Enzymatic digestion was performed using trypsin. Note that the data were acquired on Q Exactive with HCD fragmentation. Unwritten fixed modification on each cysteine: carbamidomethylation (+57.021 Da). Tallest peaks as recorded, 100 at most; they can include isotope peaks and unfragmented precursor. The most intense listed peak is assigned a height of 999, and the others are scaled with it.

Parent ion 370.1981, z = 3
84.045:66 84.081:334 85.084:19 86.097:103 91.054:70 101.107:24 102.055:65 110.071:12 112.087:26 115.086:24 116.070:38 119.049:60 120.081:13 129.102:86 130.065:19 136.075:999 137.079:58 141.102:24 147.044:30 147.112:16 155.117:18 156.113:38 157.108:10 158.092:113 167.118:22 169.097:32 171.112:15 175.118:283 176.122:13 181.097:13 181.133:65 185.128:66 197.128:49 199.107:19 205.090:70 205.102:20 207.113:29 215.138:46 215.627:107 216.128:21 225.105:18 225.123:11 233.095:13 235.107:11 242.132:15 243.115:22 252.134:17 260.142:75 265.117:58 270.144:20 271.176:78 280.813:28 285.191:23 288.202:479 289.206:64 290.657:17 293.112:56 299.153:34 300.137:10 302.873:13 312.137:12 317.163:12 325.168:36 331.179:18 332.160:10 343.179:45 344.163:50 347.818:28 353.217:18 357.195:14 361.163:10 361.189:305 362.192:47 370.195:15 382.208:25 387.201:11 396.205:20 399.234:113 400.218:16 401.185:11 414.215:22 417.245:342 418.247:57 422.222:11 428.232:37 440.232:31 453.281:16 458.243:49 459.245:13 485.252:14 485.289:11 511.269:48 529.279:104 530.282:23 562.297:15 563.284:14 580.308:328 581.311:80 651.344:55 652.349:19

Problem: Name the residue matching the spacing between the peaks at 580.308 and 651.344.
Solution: The two peaks differ by 71.036; this matches alanine (A), residue mass 71.037.

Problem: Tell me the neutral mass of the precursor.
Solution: The m/z less the proton mass (1.00728), all multiplied by 3, is 1107.572 Da.

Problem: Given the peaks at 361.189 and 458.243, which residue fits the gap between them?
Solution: The match is proline (P): gap 97.054, residue mass 97.053.

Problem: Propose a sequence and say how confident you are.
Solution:
* KMTPAYEIR - confident

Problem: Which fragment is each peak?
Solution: 175.118 y1, 288.202 y2, 417.245 y3, 580.308 y4, 290.657 y4 2+, 651.344 y5, 260.142 b2, 361.189 b3, 181.097 b3 2+, 458.243 b4, 529.279 b5, 157.108 y1-H2O, 158.092 y1-NH3, 271.176 y2-NH3, 399.234 y3-H2O, 400.218 y3-NH3, 562.297 y4-H2O, 563.284 y4-NH3, 242.132 b2-H2O, 243.115 b2-NH3, 343.179 b3-H2O, 344.163 b3-NH3, 440.232 b4-H2O, 511.269 b5-H2O, 101.107 a1, 370.195 p 3+, 141.102 int PA-CO, 169.097 int PA, 171.112 int TP-CO, 199.107 int TP, 207.113 int AY-CO, 233.095 int MT, 235.107 int AY, 252.134 int TPA-H2O, 265.117 int YE-CO, 270.144 int TPA, 293.112 int YE, 332.160 int PAY, 401.185 int MTPA, 84.045 immonium E-H2O, 84.081 immonium K-NH3, 86.097 immonium L/I, 102.055 immonium E, 112.087 immonium R-NH3, 136.075 immonium Y, 85.084 immonium K-NH3 isotope, 137.079 immonium Y isotope, 176.122 y1 isotope, 289.206 y2 isotope, 362.192 b3 isotope, 418.247 y3 isotope, 459.245 b4 isotope, 530.282 b5 isotope, 581.311 y4 isotope, 652.349 y5 isotope

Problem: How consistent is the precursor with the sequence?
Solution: Computed m/z 370.1988, giving -2.0 ppm error.

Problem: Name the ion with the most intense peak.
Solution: m/z 136.075 represents immonium Y, namely the immonium ion of tyrosine.

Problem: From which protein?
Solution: ATP-dependent RNA helicase A (Dhx9, O70133), residues 16 to 24.

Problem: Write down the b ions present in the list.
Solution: b2, b3, b4 and b5.